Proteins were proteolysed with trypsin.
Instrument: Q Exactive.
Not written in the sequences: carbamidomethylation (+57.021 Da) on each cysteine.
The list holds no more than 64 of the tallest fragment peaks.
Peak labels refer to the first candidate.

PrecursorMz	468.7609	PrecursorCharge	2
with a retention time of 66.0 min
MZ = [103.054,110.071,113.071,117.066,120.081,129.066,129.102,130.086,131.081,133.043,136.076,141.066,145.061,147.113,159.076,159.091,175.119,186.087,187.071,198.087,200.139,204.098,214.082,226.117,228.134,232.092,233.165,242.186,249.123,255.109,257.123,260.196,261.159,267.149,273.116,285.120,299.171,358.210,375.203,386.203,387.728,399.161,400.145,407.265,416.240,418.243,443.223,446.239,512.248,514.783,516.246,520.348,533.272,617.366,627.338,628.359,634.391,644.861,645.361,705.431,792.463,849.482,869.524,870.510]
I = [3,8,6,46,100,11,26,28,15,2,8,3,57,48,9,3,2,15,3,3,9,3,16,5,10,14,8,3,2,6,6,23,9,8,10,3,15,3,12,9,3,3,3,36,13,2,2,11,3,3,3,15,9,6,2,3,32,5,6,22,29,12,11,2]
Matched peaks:
mz,ion
147.113,y1 +K
260.196,y2 +I
407.265,y3 +F
520.348,y4 +I
634.391,y5 +N
705.431,y6 +A
792.463,y7 +S
849.482,y8 +G
145.061,b2 +SG
232.092,b3 +S
129.102,y1-H2O
130.086,y1-NH3
242.186,y2-H2O
617.366,y5-NH3
387.728,y7-H2O 2+
416.240,y8-H2O 2+
214.082,b3-H2O
285.120,b4-H2O
399.161,b5-H2O
400.145,b5-NH3
512.248,b6-H2O
117.066,a2
204.098,a3
131.081,int SA-CO
141.066,int SA-H2O
159.076,int SA
186.087,int AN
200.139,int NI-CO
228.134,int NI
233.165,int IF-CO
261.159,int IF
299.171,int ANI
375.203,int NIF
386.203,int SANI
446.239,int ANIF
120.081,imm. F
Assignment: SGSANIFIK
Confidence: 0.99
Modifications: none
Molecular formula: C42H69N11O13
Theoretical neutral mass: 935.5076 Da
Precursor error: -0.4 ppm
Intensity explained: 83%
Bond coverage: 8 of 8
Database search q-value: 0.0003
Measured neutral mass: 935.507 Da
Order taken from the database: none